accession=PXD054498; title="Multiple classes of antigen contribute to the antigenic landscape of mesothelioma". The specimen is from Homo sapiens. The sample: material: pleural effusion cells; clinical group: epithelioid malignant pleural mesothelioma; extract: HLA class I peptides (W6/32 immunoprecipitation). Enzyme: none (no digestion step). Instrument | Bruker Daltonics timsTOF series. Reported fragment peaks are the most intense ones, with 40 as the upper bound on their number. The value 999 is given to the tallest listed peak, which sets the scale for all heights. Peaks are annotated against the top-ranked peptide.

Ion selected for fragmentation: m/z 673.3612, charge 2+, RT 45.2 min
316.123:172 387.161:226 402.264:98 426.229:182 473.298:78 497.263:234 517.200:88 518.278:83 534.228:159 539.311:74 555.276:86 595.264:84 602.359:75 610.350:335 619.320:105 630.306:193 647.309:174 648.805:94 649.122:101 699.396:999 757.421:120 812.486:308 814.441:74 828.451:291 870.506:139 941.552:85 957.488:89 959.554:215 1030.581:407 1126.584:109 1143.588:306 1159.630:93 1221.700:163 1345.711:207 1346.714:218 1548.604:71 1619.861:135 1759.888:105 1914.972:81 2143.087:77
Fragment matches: y7 699.40, y10 1030.58, int PEAKAI 610.35, y8 812.49, b10 1143.59, int PEAKA 497.26, b3 387.16, p M+1 1346.71, y9 959.55, p 1345.71, int PEAK 426.23, b5 647.31, b2 316.12, b4 534.23, b10-NH3 1126.58, a5 619.32, y4 402.26, y11 1159.63, y9-H2O 941.55, y5 473.30, y6 602.36
Proposed peptides:
- WEAFLPEAKAIA	0.99
Monoisotopic mass: 1344.7078 Da; Precursor error: +0.0 ppm; Explained intensity: 69%; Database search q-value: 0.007; Source protein: Sorting nexin-2 (SNX2, O60749); Neutral mass: 1344.708 Da